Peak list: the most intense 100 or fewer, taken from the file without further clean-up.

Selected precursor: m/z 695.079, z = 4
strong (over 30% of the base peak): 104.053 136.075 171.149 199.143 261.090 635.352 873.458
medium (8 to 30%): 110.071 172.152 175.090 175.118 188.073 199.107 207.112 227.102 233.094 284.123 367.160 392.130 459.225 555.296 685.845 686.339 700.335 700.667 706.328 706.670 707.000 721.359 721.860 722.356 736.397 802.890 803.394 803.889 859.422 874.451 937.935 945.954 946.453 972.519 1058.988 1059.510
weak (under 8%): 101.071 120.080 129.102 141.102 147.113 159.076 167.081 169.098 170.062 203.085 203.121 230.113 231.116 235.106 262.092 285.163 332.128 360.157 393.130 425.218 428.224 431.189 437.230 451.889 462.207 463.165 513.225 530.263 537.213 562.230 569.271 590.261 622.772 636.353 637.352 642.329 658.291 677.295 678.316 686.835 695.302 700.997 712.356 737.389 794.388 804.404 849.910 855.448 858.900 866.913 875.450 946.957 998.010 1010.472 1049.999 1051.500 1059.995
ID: VVMEMAPEGTQYASSSHVHTPLSYR - 0.99
Chemical formula: C120H185N33O39S2
Cleavages seen: 18 of 24
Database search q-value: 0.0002
Protein match: Pigment epithelium-derived factor (LOC106603571, A0A1S3RKU6)
Neutral mass: 2776.287 Da
Explained peaks: 175.118 (y1), 425.218 (y3), 635.352 (y5), 736.397 (y6), 873.458 (y7), 437.230 (y7^2), 972.519 (y8), 555.296 (y9^2), 642.329 (y11^2), 685.845 (y12^2), 721.359 (y13^2), 802.890 (y14^2), 866.913 (y15^2), 945.954 (y17^2), 1010.472 (y18^2), 1058.988 (y19^2), 706.328 (y19^3), 199.143 (b2), 459.225 (b4), 590.261 (b5), 855.448 (y7-H2O), 428.224 (y7-H2O^2), 712.356 (y13-H2O^2), 794.388 (y14-NH3^2), 1049.999 (y19-H2O^2), 171.149 (a2), 141.102 (AP-CO internal), 159.076 (GT internal), 169.098 (AP internal), 175.090 (MA-CO internal), 199.107 (TP internal), 203.085 (MA internal), 203.121 (VM-CO internal), 207.112 (YA-CO internal), 227.102 (PE internal), 230.113 (TQ internal), 231.116 (VM internal), 233.094 (ME-CO internal), 235.106 (YA internal), 261.090 (ME internal), 284.123 (PEG internal), 332.128 (EMA internal), 360.157 (VME internal), 392.130 (MEM internal), 463.165 (MEMA internal), 513.225 (PEGTQ internal), 101.071 (Q immonium), 104.053 (M immonium), 110.071 (H immonium), 136.075 (Y immonium), 172.152 (a2 13C), 262.092 (ME internal 13C), 393.130 (MEM internal 13C), 636.353 (y5 13C), 637.352 (y5 13C2), 721.860 (y13^2 13C), 722.356 (y13^2 13C2), 946.453 (y17^2 13C), 946.957 (y17^2 13C2)

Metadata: Taxon: Salmo salar. The sample: material: blood serum. Enzyme used for proteolysis: trypsin. Spectra from Q Exactive, fragmentation method HCD.